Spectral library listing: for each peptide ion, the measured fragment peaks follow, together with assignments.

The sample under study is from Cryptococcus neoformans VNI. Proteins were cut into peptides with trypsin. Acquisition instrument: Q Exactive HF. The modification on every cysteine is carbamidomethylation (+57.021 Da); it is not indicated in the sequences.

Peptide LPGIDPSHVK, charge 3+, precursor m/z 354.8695
70.066   773 "P immonium"
72.081   192 "V immonium"
84.081   95 "K-NH3 immonium"
86.097   1000 "L/I immonium"
88.040   36 "D immonium"
91.058   33
110.072   57 "H immonium"
120.081   85
127.087   37 "internal PG-CO"
129.102   118 "y1-H2O"
130.086   48 "y1-NH3"
143.118   194 "internal GI-CO"
147.113   89 "y1"
155.081   174 "internal PG"
171.113   84 "internal GI"
173.128   27
183.149   79 "a2"
201.123   157 "internal ID-CO"
211.144   37 "b2"
213.141   62
229.118   36 "internal ID"
237.134   32 "internal HV"
240.170   27 "a3"
246.181   47 "y2"
268.165   70 "b3"
275.161   30 "y5-H2O++"
284.166   269 "y5++"
285.009   39
286.139   30 "internal GID"
317.174   154 "y9+++"
322.150   28 "internal PSH"
352.671   28
383.192   387 "internal PGID"
383.235   49 "y3"
421.219   37 "internal PSHV"
470.272   62 "y4"
475.258   118 "y9++"
496.276   42 "b5"
567.324   213 "y5"
682.351   60 "y6"
Probability: 99%

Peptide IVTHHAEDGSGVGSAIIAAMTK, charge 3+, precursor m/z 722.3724
55.055   48
70.066   88
72.081   1000 "V immonium"
74.061   96 "y1++"
86.097   695 "L/I immonium"
102.055   45 "E immonium"
120.081   67
129.102   247 "y1-H2O"
136.076   62
145.097   233
147.076   46
147.113   107 "y1"
173.092   191 "internal AE-CO"
175.119   63
185.165   263 "a2"
187.108   72
199.180   81
201.087   47 "internal AE"
213.159   174 "b2"
230.113   49
248.160   164 "y2"
374.225   51 "y7++"
379.201   123 "y3"
450.237   138 "y4"
480.729   45 "b9++"
521.274   292 "y5"
524.246   64 "b10++"
543.750   216 "b11-H2O++"
552.756   459 "b11++"
588.289   120
602.289   221 "b12++"
630.799   125 "b13++"
634.359   406 "y6"
665.311   75 "b14-H2O++"
700.829   129 "b15-H2O++"
709.836   58 "b15++"
714.039   54
747.440   256 "y7"
818.476   71 "y8"
962.532   131 "y10"
Probability: 99%